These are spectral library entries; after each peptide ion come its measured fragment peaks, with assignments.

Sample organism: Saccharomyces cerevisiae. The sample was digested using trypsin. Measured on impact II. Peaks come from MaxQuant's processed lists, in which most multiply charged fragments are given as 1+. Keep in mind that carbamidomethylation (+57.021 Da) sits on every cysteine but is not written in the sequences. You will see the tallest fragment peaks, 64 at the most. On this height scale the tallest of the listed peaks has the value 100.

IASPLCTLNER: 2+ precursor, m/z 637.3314
mass_to_charge=210.029; rel_int=7
mass_to_charge=237.011; rel_int=4
mass_to_charge=260.042; rel_int=3
mass_to_charge=262.121; rel_int=4
mass_to_charge=269.119; rel_int=6
mass_to_charge=272.160; rel_int=10; annotation=b3
mass_to_charge=275.133; rel_int=4
mass_to_charge=281.173; rel_int=5
mass_to_charge=291.164; rel_int=3
mass_to_charge=303.143; rel_int=4
mass_to_charge=332.187; rel_int=5
mass_to_charge=341.215; rel_int=4
mass_to_charge=379.213; rel_int=3
mass_to_charge=379.997; rel_int=5
mass_to_charge=401.155; rel_int=3
mass_to_charge=403.167; rel_int=5
mass_to_charge=412.038; rel_int=9
mass_to_charge=415.869; rel_int=5
mass_to_charge=437.736; rel_int=4
mass_to_charge=453.226; rel_int=7; annotation=y7²⁺
mass_to_charge=465.234; rel_int=14
mass_to_charge=501.217; rel_int=4
mass_to_charge=510.291; rel_int=3
mass_to_charge=515.225; rel_int=4
mass_to_charge=531.284; rel_int=5; annotation=y4
mass_to_charge=534.305; rel_int=3
mass_to_charge=545.750; rel_int=3
mass_to_charge=557.278; rel_int=3
mass_to_charge=564.296; rel_int=6
mass_to_charge=577.279; rel_int=3
mass_to_charge=579.320; rel_int=4
mass_to_charge=593.326; rel_int=4
mass_to_charge=623.291; rel_int=6
mass_to_charge=632.334; rel_int=15; annotation=y5
mass_to_charge=647.329; rel_int=3
mass_to_charge=665.346; rel_int=17
mass_to_charge=666.804; rel_int=3
mass_to_charge=686.308; rel_int=7
mass_to_charge=737.383; rel_int=3
mass_to_charge=750.330; rel_int=3
mass_to_charge=755.389; rel_int=8
mass_to_charge=758.345; rel_int=11
mass_to_charge=764.421; rel_int=11
mass_to_charge=774.352; rel_int=4; annotation=y6-H2O
mass_to_charge=792.365; rel_int=33; annotation=y6
mass_to_charge=794.871; rel_int=5
mass_to_charge=800.335; rel_int=3
mass_to_charge=821.457; rel_int=3
mass_to_charge=905.449; rel_int=10; annotation=y7
mass_to_charge=940.435; rel_int=24
mass_to_charge=1002.507; rel_int=100; annotation=y8
mass_to_charge=1071.537; rel_int=19
mass_to_charge=1087.499; rel_int=13
mass_to_charge=1089.542; rel_int=52; annotation=y9
mass_to_charge=1142.545; rel_int=4
mass_to_charge=1160.571; rel_int=5; annotation=y10
mass_to_charge=1201.546; rel_int=7
mass_to_charge=1273.589; rel_int=12
mass_to_charge=1274.529; rel_int=4
mass_to_charge=1285.623; rel_int=5
mass_to_charge=1303.609; rel_int=3
mass_to_charge=1330.603; rel_int=10
mass_to_charge=1430.667; rel_int=6
mass_to_charge=1471.654; rel_int=4
ID confidence: firm